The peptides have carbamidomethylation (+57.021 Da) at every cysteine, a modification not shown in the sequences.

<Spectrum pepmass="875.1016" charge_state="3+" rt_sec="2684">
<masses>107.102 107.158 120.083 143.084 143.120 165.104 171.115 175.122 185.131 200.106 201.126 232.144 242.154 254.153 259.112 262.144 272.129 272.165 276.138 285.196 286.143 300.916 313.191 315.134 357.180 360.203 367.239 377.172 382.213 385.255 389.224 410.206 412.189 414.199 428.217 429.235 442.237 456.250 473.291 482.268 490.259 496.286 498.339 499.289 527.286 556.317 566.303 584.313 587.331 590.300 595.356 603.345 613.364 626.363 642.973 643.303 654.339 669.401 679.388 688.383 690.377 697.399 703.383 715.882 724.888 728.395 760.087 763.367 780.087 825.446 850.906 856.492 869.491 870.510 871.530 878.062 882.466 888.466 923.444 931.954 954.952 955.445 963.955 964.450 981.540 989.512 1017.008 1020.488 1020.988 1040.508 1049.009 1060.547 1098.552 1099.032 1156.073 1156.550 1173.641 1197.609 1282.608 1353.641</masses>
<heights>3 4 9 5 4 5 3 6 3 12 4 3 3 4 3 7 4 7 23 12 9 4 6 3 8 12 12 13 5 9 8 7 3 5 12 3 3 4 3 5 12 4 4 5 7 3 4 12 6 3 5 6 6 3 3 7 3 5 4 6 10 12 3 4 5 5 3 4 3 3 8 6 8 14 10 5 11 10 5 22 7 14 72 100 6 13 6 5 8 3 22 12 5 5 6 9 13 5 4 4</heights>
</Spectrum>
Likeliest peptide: AAGLDVGLPEGQM(+15.99)GNSEVGHTNIGAGR 0.99
Chemical formula: C107H175N35O40S | Matched intensity: 58% | Backbone bonds with an ion: 18 of 26 | Neutral mass: 2622.283 Da | Order not shown by the fragments: P9-E10, G11-N15, S16-E17, G24-A25
Labelled peaks: 175.122 y1 +R, 232.144 y2 +G, 360.203 y4 +GA, 473.291 y5 +I, 587.331 y6 +N, 688.383 y7 +T, 825.446 y8 +H, 882.466 y9 +G, 981.540 y10 +V, 1197.609 y12 +SE, 850.906 y17^2+, 963.955 y19^2+ +PE, 1020.488 y20^2+ +L, 1049.009 y21^2+ +G, 1098.552 y22^2+ +V, 143.084 b2 +AA, 200.106 b3 +G, 313.191 b4 +L, 428.217 b5 +D, 527.286 b6 +V, 584.313 b7 +G, 697.399 b8 +L, 482.268 y10-H2O^2+, 590.300 y12-H2O^2+, 931.954 y19-CH4SO^2+, 954.952 y19-H2O^2+, 955.445 y19-NH3^2+, 1017.008 y21-CH4SO^2+, 410.206 b5-H2O, 566.303 b7-H2O, 679.388 b8-H2O, 285.196 a4, 556.317 a7, 669.401 a8, 242.154 internal AGL, 272.129 internal DVG, 286.143 internal GLD, 315.134 internal EGQ, 357.180 internal AGLD, 367.239 internal VGLP, 412.189 internal PEGQ, 964.450 y19^2+ isotope, 1020.988 y20^2+ isotope

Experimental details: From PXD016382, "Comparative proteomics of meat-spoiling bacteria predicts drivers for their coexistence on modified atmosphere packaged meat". Conditions of this sample: material: bacterial cells; medium: meat simulation medium; time: exponential growth phase. Peptides were generated by digestion with trypsin. Spectra were acquired by HCD fragmentation; the instrument was Q Exactive HF-X.